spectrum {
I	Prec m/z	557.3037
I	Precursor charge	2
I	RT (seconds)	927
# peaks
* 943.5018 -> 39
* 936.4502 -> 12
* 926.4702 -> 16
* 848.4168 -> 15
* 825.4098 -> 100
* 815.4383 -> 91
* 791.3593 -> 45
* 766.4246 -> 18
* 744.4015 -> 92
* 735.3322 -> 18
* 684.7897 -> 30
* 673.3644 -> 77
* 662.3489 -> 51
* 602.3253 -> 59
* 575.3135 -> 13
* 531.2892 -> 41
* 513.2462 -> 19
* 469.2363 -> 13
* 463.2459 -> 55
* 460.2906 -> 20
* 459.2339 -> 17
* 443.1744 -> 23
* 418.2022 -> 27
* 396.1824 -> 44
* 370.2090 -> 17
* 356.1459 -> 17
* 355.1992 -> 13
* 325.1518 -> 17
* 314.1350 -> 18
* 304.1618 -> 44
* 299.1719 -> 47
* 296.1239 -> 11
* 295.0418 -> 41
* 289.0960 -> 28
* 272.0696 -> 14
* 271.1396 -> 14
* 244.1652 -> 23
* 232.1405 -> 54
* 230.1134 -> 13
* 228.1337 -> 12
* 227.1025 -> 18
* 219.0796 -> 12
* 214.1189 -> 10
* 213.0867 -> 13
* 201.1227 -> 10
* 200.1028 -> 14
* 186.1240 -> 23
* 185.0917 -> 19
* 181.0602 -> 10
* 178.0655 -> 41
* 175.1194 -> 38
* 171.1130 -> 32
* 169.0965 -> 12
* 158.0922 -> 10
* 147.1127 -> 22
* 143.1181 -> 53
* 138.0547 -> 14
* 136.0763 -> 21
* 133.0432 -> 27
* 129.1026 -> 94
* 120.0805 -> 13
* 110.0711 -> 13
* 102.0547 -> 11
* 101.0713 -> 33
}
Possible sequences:
1. KGSPAKPSEGR: high, 95%
PTMs: none
Formula: C46H80N16O16
Calculated mass: 1112.5938 Da
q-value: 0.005
Protein: Isoform 2 of NADH dehydrogenase [ubiquinone] flavoprotein 3, mitochondrial (NDUFV3, P56181-2)
Location: 230-240
Annotation: 102.0547 -> imm. E; 158.0922 -> y1-NH3; 169.0965 -> b2-NH3; 175.1194 -> y1; 186.1240 -> b2; 232.1405 -> y2; 370.2090 -> b4; 673.3644 -> y6; 744.4015 -> y7

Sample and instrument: organism=Homo sapiens. Conditions of this sample: material: sperm; extract: acid-extracted protamines, gel bands of protamine 1 and 2. Proteolysis was carried out with trypsin. Mass spectrometer: Orbitrap Fusion Lumos.